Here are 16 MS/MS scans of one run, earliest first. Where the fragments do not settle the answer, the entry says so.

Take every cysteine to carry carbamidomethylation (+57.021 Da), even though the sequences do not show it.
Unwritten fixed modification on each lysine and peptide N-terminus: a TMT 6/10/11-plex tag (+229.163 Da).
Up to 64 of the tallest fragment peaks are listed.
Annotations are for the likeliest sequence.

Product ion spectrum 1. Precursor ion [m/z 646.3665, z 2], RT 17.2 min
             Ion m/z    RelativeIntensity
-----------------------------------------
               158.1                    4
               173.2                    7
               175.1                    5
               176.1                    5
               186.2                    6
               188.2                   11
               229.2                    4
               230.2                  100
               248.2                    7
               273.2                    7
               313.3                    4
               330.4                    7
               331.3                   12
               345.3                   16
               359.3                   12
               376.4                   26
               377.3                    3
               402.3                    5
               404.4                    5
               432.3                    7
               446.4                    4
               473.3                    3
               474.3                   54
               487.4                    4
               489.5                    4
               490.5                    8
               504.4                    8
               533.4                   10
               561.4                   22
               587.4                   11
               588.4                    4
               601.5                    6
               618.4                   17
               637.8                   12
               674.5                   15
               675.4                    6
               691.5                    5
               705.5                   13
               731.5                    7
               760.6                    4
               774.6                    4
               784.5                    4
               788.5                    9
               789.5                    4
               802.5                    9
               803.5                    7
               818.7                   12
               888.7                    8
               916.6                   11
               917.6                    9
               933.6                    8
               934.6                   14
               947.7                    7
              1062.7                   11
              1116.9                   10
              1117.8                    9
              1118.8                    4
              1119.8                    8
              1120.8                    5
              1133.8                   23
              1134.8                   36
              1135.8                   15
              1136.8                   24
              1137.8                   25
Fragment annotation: [(376.4, "y1"), (490.5, "y2"), (618.4, "y3"), (705.5, "y4"), (818.7, "y5"), (933.6, "y6"), (359.3, "b1"), (474.3, "b2"), (587.4, "b3"), (674.5, "b4"), (802.5, "b5"), (601.5, "y3-NH3"), (784.5, "b5-H2O"), (331.3, "a1"), (446.4, "a2"), (774.6, "a5"), (916.6, "b6 or y6-NH3"), (637.8, "p-H2O^2"), (377.3, "y1 M+1"), (588.4, "b3 M+1"), (675.4, "b4 M+1")]
Candidate: EDISQNK 0.85
Formula: C49[13C]8H96N12[15N]2O19; From protein: Oxysterol-binding protein-related protein 8 (OSBPL8, Q9BZF1); Residues: 79-85; Precursor neutral mass: 1290.718 Da

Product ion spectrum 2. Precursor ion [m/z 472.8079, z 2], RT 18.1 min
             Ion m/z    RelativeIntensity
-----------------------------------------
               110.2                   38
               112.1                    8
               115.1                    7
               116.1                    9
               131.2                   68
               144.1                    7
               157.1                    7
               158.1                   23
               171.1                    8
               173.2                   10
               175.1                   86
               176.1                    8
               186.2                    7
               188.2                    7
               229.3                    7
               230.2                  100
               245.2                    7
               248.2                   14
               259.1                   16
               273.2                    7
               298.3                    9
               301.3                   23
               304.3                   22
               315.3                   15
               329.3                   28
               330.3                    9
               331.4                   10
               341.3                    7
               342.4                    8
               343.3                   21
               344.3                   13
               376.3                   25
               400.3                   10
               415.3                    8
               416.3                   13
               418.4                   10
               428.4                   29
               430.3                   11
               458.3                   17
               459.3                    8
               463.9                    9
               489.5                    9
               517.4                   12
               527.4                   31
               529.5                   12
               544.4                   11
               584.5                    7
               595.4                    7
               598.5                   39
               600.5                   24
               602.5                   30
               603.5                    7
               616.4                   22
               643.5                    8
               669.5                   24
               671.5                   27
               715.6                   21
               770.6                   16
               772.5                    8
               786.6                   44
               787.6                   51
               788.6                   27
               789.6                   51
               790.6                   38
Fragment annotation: [(175.1, "y1"), (418.4, "y4"), (517.4, "y5"), (616.4, "y6"), (329.3, "b1"), (428.4, "b2"), (527.4, "b3"), (598.5, "b4"), (669.5, "b5"), (770.6, "b6"), (157.1, "y1-H2O"), (158.1, "y1-NH3"), (301.3, "a1"), (259.1, "y2-NH3 or y5^2"), (400.3, "y4-H2O or a2"), (463.9, "p-H2O^2")]
Candidate: VVVAATR 0.65; else ILAAATR 0.15
Precursor neutral mass: 943.601 Da

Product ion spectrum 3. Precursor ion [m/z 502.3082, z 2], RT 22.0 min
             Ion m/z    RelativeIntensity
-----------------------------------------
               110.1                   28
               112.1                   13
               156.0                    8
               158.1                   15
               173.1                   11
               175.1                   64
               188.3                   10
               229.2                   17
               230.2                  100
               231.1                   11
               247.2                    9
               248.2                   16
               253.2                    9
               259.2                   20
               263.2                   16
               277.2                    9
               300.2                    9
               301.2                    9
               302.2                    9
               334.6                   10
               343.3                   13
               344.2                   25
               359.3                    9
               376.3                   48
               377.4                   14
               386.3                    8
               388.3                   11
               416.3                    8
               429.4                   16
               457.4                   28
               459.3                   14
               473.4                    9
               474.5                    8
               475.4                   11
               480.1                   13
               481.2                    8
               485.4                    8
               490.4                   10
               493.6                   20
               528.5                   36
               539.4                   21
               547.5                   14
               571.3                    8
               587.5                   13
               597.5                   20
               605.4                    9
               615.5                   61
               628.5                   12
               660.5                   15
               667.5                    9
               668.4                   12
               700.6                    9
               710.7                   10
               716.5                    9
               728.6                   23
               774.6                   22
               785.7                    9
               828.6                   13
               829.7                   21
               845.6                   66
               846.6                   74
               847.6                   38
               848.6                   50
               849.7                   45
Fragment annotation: [(175.1, "y1"), (547.5, "y5"), (660.5, "y6"), (344.2, "b1"), (457.4, "b2"), (528.5, "b3"), (615.5, "b4"), (728.6, "b5"), (829.7, "b6"), (259.2, "y2-NH3"), (459.3, "y4-NH3"), (597.5, "b4-H2O"), (429.4, "a2"), (493.6, "p-H2O^2")]
Candidate: NLASITR 0.80
Precursor neutral mass: 1002.602 Da

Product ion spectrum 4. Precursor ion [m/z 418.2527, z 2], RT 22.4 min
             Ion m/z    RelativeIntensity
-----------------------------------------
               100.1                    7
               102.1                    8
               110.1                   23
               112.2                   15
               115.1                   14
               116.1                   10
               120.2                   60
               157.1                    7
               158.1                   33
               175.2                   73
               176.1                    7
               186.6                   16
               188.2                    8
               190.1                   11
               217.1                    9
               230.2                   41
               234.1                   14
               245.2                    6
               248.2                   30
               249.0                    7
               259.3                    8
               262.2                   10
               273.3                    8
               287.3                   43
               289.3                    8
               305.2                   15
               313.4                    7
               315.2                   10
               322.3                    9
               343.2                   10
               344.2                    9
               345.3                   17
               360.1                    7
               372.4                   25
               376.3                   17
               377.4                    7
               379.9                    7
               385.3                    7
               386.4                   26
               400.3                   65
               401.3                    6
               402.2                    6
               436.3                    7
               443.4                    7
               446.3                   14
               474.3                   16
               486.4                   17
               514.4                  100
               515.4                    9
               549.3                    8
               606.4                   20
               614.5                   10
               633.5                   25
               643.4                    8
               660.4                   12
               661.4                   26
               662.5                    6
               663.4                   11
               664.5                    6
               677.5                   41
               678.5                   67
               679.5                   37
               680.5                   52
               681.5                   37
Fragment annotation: nothing assigned
Candidate: unassigned
Precursor neutral mass: 834.491 Da

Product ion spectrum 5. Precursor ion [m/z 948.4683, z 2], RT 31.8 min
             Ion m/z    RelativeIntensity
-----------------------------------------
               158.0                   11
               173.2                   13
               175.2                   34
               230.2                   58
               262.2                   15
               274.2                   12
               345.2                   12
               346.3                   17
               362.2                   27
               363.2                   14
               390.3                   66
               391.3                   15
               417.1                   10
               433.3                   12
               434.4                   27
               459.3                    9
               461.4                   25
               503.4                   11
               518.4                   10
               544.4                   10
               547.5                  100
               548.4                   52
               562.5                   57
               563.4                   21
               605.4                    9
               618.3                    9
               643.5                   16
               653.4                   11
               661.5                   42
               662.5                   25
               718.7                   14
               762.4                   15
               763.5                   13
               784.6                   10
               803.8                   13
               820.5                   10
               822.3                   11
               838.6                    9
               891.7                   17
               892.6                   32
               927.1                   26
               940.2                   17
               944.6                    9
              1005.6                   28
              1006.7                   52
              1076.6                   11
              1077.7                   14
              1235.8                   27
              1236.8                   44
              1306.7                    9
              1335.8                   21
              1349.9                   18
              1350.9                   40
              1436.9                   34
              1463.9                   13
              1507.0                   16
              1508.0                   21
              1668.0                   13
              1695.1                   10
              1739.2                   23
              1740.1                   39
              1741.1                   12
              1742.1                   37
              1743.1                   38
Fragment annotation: [(175.2, "y1"), (262.2, "y2"), (434.4, "y4"), (547.5, "y5"), (662.5, "y6"), (820.5, "y8"), (503.4, "y10^2"), (1235.8, "y12"), (618.3, "y12^2"), (718.7, "y14^2"), (1507.0, "y15"), (390.3, "b1"), (461.4, "b2"), (562.5, "b3"), (661.5, "b4"), (1076.6, "b8"), (1349.9, "b11"), (345.2, "y3-H2O"), (346.3, "y3-NH3"), (544.4, "b3-H2O"), (643.5, "b4-H2O"), (362.2, "a1"), (433.3, "a2"), (891.7, "b6 or y9"), (1005.6, "b7 or y10"), (391.3, "b1 M+1"), (563.4, "b3 M+1")]
Candidate: CATVTENATGDLATSR 0.99
Formula: C73[13C]4H131N22[15N]O30S; From protein: Kunitz-type protease inhibitor 2 (SPINT2, O43291); Residues: 88-103; Precursor neutral mass: 1894.922 Da

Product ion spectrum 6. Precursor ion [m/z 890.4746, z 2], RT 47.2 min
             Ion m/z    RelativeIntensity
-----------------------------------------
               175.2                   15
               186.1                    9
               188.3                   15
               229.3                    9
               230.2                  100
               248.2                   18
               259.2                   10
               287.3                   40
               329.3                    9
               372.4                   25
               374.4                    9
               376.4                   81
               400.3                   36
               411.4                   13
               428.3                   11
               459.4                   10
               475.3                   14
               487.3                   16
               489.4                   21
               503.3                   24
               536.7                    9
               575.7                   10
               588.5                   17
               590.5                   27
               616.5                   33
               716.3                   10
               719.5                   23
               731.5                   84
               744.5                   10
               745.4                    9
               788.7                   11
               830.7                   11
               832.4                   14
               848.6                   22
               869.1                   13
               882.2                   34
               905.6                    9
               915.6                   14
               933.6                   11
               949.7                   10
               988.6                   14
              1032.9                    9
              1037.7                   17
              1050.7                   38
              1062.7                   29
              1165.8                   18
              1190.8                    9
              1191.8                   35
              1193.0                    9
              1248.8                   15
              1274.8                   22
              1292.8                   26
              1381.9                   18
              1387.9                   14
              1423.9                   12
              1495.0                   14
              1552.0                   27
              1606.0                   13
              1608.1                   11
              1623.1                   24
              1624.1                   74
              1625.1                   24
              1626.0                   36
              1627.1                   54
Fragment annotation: [(175.2, "y1"), (428.3, "y4"), (949.7, "y9"), (287.3, "b1"), (374.4, "b2"), (503.3, "b3"), (616.5, "b4"), (744.5, "b5"), (1606.0, "b14"), (988.6, "b8-NH3"), (259.2, "a1"), (588.5, "a4"), (475.3, "a3 or y9^2")]
Candidate: GSEIQSSSALYPVGR 0.90
Formula: C74[13C]4H127N20[15N]O26; From protein: Histone-lysine N-methyltransferase 2A (KMT2A, Q03164); Residues: 896-910; Precursor neutral mass: 1778.935 Da

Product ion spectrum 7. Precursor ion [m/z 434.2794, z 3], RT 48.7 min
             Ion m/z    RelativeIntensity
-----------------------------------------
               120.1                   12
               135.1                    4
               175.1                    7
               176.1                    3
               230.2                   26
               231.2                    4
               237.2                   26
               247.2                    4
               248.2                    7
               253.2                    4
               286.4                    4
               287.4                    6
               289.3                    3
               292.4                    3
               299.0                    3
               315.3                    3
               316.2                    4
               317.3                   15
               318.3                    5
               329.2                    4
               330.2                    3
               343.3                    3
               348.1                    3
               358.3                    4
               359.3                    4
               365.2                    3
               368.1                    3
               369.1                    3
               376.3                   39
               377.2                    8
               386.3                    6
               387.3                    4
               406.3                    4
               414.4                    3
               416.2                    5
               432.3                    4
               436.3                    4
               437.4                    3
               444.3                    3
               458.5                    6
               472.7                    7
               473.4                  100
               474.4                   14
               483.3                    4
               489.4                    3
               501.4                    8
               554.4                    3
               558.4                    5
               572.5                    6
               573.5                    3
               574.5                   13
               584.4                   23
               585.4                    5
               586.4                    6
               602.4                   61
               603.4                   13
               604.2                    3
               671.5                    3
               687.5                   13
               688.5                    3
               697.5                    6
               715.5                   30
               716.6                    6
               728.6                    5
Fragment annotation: [(376.3, "y1"), (473.4, "y2"), (237.2, "y2^2"), (586.4, "y3"), (317.3, "b1"), (414.4, "b2"), (501.4, "b3"), (602.4, "b4"), (715.5, "b5"), (483.3, "b3-H2O"), (584.4, "b4-H2O"), (386.3, "a2"), (574.5, "a4"), (377.2, "y1 M+1"), (474.4, "y2 M+1"), (585.4, "b4-H2O M+1"), (603.4, "b4 M+1"), (716.6, "b5 M+1")]
Candidate: SPSTLLPK 0.90
Formula: C54[13C]8H107N11[15N]2O16; Precursor neutral mass: 1299.816 Da

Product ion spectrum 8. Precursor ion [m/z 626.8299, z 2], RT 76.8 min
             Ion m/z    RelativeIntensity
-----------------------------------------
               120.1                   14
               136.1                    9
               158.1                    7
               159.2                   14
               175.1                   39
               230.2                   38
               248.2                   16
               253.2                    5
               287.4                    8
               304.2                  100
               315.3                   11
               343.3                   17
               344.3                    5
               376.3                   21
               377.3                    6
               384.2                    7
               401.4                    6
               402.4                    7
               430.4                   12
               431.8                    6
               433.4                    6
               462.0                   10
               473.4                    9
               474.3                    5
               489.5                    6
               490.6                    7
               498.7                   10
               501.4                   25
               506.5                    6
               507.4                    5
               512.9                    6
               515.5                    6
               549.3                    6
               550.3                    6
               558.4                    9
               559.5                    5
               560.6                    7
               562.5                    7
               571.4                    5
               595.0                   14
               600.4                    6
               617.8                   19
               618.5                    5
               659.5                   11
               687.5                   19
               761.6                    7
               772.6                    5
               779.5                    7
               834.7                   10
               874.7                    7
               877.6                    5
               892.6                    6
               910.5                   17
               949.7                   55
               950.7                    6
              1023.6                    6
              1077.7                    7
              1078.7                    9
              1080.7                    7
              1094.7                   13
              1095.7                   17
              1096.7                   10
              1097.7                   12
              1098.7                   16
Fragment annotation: [(175.1, "y1"), (304.2, "y2"), (910.5, "y7"), (343.3, "b1"), (430.4, "b2"), (501.4, "b3"), (687.5, "b4"), (834.7, "b5"), (949.7, "b6"), (1078.7, "b7"), (549.3, "y4-NH3"), (892.6, "y7-H2O"), (315.3, "a1"), (473.4, "a3"), (659.5, "a4"), (617.8, "p-H2O^2"), (120.1, "imm(F)"), (159.2, "imm(W)"), (950.7, "b6 M+1")]
Candidate: LSAWFDER 0.99
Formula: C55[13C]4H86N13[15N]O16; From protein: CMP-N-acetylneuraminate-beta-galactosamide-alpha-2,3-sialyltransferase 1 (ST3GAL1, Q11201); Residues: 70-77; Precursor neutral mass: 1251.645 Da

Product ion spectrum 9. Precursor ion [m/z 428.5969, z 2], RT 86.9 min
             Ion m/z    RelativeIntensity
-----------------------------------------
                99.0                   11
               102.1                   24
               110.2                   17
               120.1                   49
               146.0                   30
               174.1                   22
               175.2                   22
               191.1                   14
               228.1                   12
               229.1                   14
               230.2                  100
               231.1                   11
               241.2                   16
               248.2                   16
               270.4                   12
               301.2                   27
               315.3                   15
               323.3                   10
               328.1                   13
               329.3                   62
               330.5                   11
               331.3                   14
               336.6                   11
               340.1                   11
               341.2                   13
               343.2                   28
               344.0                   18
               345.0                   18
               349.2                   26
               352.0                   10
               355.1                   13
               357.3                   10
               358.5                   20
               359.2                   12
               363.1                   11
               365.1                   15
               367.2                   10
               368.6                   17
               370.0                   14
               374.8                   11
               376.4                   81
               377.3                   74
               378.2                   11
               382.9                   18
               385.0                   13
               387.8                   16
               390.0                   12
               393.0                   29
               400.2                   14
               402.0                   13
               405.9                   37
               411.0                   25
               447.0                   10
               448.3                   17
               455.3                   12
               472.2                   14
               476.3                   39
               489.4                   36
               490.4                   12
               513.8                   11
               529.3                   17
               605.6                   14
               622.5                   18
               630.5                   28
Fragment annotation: nothing assigned
Candidate: none found
Precursor neutral mass: 855.179 Da

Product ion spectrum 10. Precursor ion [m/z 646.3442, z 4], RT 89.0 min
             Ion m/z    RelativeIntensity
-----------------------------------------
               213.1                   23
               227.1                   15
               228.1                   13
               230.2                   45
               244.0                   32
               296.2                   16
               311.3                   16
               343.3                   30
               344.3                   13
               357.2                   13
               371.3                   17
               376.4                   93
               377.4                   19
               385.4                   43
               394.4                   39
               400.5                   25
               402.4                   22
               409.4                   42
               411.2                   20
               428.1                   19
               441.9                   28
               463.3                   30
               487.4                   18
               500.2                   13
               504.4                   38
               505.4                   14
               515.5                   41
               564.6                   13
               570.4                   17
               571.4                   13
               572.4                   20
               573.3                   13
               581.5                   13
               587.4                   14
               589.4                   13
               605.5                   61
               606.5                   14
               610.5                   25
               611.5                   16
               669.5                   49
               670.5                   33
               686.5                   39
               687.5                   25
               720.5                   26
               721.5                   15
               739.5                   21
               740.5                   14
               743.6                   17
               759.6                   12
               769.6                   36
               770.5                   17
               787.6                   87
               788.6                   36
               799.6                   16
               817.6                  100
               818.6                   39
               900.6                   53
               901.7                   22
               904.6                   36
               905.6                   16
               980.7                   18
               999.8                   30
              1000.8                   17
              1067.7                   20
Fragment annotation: [(376.4, "y1"), (504.4, "y2"), (605.5, "y3"), (720.5, "y4"), (817.6, "y5"), (409.4, "y5^2"), (904.6, "y6"), (1067.7, "y7"), (402.4, "b2"), (515.5, "b3"), (572.4, "b4"), (686.5, "b5"), (787.6, "b6"), (900.6, "b7"), (999.8, "b8"), (564.6, "b9^2"), (587.4, "y3-H2O"), (799.6, "y5-H2O"), (769.6, "b6-H2O"), (980.7, "b16-H2O^2"), (759.6, "a6"), (487.4, "a3 or y2-NH3"), (669.5, "b11-H2O^2 or b5-NH3"), (377.4, "y1 M+1"), (505.4, "y2 M+1"), (606.5, "y3 M+1"), (721.5, "y4 M+1"), (788.6, "b6 M+1"), (818.6, "y5 M+1"), (901.7, "b7 M+1"), (905.6, "y6 M+1"), (1000.8, "b8 M+1")]
Candidate: TAIGNTLVQDICYSPDTQK 0.99
Formula: C106[13C]8H186N26[15N]2O37S; From protein: Phenazine biosynthesis-like domain-containing protein (PBLD, P30039); Residues: 142-160; Precursor neutral mass: 2581.348 Da

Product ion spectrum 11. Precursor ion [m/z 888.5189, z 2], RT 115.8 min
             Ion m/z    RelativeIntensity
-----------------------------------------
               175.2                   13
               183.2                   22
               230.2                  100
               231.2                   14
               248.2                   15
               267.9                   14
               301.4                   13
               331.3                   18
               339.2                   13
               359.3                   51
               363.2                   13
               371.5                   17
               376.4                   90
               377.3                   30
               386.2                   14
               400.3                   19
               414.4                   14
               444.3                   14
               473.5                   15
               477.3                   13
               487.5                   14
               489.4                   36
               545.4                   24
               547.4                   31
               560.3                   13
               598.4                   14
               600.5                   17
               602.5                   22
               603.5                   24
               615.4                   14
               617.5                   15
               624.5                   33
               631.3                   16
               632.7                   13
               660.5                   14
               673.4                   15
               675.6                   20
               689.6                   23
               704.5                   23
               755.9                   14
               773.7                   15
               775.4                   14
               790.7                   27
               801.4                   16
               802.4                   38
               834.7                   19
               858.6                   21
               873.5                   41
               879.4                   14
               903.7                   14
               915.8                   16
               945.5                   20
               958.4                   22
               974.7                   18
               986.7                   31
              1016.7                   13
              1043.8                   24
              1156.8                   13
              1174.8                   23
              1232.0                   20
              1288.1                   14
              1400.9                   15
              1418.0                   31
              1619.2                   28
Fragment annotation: [(376.4, "y1"), (489.4, "y2"), (602.5, "y3"), (689.6, "y4"), (790.7, "y5"), (903.7, "y6"), (974.7, "y7"), (1174.8, "y9"), (1232.0, "y10"), (1418.0, "y11"), (359.3, "b1"), (545.4, "b2"), (673.4, "b4"), (802.4, "b5"), (873.5, "b6"), (986.7, "b7"), (773.7, "y5-NH3"), (331.3, "a1"), (1156.8, "y9-H2O or b9-H2O"), (1400.9, "b11 or y11-NH3"), (879.4, "p-H2O^2"), (377.3, "y1 M+1")]
Candidate: EWGAEALTSLIK 0.99
Formula: C76[13C]8H136N16[15N]2O23; From protein: Protein MON2 homolog (MON2, Q7Z3U7); Residues: 833-844; Precursor neutral mass: 1775.023 Da

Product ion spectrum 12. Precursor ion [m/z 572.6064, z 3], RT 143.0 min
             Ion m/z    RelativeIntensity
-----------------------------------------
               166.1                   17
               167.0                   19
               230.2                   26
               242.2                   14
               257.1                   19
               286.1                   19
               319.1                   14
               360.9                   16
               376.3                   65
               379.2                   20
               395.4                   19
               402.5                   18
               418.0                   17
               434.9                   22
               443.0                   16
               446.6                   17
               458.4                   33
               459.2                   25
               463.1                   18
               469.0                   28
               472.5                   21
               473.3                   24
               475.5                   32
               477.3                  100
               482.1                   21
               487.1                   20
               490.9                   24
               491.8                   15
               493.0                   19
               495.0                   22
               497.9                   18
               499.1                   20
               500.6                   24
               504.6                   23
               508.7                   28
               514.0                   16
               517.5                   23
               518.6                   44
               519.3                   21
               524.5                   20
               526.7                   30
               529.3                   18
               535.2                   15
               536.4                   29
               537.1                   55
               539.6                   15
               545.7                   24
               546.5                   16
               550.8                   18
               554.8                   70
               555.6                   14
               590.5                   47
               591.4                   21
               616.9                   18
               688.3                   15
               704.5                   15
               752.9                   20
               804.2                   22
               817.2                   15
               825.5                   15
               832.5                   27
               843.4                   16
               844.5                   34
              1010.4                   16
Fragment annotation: nothing assigned
Candidate: no reliable match
Precursor neutral mass: 1714.797 Da

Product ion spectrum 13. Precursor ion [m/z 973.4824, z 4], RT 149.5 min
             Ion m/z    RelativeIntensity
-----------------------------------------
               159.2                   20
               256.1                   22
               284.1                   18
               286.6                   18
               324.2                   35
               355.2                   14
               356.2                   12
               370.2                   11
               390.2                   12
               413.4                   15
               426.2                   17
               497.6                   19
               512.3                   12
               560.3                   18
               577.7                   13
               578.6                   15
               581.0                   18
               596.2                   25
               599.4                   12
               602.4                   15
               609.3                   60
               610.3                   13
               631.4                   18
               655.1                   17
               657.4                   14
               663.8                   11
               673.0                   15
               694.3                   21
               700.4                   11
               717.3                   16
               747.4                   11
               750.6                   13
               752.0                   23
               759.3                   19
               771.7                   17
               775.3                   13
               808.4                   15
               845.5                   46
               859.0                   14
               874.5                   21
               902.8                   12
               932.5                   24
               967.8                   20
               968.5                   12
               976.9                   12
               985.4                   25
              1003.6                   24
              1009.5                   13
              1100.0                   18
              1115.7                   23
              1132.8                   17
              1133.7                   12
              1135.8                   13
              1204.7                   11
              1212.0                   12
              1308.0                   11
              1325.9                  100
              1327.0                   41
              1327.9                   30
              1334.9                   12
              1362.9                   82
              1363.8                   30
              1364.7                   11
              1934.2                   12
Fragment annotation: [(390.2, "y3"), (631.4, "y5"), (874.5, "y7"), (1115.7, "y9"), (1325.9, "y11"), (1934.2, "y16"), (967.8, "y16^2"), (602.4, "b3"), (717.3, "b4"), (845.5, "b6"), (932.5, "b7"), (1003.6, "b8"), (1362.9, "b11"), (859.0, "b14^2"), (700.4, "b4-NH3"), (159.2, "imm(W)"), (1327.0, "y11 M+1"), (1363.8, "b11 M+1")]
Candidate: DEQDGASAETEPWAAAVPPEWVPIIQQDIQSQR 0.90
Formula: C168[13C]4H261N44[15N]O58; From protein: Large proline-rich protein BAG6 (BAG6, P46379); Residues: 998-1030; Precursor neutral mass: 3889.900 Da

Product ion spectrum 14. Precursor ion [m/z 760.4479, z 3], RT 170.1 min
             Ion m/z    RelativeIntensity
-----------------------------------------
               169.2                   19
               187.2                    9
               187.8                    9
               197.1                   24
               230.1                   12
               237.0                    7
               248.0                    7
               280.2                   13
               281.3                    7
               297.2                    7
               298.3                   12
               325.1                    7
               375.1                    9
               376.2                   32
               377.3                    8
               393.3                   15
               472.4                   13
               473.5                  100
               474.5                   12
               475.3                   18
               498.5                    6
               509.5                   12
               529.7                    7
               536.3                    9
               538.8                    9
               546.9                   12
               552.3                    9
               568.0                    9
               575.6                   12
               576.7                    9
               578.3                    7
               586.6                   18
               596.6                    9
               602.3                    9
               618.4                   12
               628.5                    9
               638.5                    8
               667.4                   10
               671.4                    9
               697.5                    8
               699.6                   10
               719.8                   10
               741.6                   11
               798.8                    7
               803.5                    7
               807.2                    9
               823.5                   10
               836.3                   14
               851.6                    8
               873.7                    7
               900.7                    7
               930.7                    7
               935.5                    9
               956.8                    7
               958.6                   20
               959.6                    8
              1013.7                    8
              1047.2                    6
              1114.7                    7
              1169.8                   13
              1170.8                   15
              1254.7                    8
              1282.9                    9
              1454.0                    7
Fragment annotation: [(376.2, "y1"), (473.5, "y2"), (602.3, "y3"), (699.6, "y4"), (536.3, "y10^3"), (377.3, "y1 M+1")]
Candidate: MLLSFKLSSDPEPK 0.75
Precursor neutral mass: 2278.322 Da

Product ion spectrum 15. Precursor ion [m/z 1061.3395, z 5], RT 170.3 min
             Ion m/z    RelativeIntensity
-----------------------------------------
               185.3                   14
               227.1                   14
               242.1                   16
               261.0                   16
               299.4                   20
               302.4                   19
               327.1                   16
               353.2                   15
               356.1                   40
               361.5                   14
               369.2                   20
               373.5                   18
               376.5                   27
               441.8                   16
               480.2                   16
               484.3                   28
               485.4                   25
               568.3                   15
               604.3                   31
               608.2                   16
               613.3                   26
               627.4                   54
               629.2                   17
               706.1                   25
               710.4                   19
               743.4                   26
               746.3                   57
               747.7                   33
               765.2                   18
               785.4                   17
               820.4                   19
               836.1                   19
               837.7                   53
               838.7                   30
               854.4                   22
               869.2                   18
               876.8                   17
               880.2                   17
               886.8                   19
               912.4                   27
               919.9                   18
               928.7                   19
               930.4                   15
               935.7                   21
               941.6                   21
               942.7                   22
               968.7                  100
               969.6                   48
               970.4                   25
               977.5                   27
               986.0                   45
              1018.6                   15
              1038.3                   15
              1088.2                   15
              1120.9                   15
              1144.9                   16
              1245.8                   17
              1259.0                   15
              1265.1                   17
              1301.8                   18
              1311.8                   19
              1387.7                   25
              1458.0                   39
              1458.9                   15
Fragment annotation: nothing assigned
Candidate: no reliable match
Precursor neutral mass: 5301.661 Da

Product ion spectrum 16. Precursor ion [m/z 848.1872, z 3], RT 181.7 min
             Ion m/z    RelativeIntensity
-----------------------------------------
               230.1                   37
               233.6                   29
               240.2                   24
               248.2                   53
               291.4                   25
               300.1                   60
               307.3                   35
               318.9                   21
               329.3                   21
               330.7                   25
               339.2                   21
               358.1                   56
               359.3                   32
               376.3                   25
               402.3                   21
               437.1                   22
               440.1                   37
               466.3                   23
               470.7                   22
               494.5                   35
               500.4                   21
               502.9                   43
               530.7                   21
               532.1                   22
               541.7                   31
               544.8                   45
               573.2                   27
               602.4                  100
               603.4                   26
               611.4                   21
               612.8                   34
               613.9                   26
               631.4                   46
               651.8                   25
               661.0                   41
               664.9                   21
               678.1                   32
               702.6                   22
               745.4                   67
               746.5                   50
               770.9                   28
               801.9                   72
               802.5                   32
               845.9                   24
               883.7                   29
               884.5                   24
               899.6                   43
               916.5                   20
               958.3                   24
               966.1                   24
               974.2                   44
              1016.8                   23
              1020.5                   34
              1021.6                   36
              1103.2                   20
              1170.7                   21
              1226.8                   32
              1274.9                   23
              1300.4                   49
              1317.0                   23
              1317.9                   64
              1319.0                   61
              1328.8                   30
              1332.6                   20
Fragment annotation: nothing assigned
Candidate: no reliable match
Precursor neutral mass: 2541.540 Da

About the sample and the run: Sample origin: Homo sapiens. Digest: trypsin. Mass spectrometer: Orbitrap Fusion. Fragmentation method: HCD. Fragments were measured at unit resolution, so match them within 0.5 m/z.